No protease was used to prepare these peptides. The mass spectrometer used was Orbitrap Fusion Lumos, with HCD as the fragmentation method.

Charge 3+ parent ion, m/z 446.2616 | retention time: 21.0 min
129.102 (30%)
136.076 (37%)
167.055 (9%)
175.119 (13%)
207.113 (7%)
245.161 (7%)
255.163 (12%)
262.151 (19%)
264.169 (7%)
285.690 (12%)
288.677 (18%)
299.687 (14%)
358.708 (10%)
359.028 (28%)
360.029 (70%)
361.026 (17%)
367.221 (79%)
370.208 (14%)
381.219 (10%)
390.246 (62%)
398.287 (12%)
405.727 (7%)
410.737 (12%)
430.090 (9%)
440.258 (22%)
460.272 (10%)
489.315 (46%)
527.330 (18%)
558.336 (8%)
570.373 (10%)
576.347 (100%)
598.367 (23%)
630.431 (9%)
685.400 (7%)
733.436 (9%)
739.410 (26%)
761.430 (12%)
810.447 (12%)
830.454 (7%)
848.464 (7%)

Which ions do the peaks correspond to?
576.347: y5
390.246: y3
489.315: y4
136.076: Imm-Y
739.410: y6
598.367: b5
440.258: p-H2O+++
262.151: y2
288.677: y5++
527.330: b4
370.208: y6++
299.687: b5++
175.119: y1
255.163: b4-H2O++
810.447: y7
398.287: b3
761.430: b6
570.373: a5
381.219: b6++
733.436: a6
558.336: y5-H2O
264.169: b4++
245.161: y4++
830.454: b7-H2O
405.727: y7++
848.464: b7

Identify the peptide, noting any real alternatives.
1. RLKEAYSVKSR, 0.99

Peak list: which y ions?
y1, y2, y3, y4, y5, y6 and y7.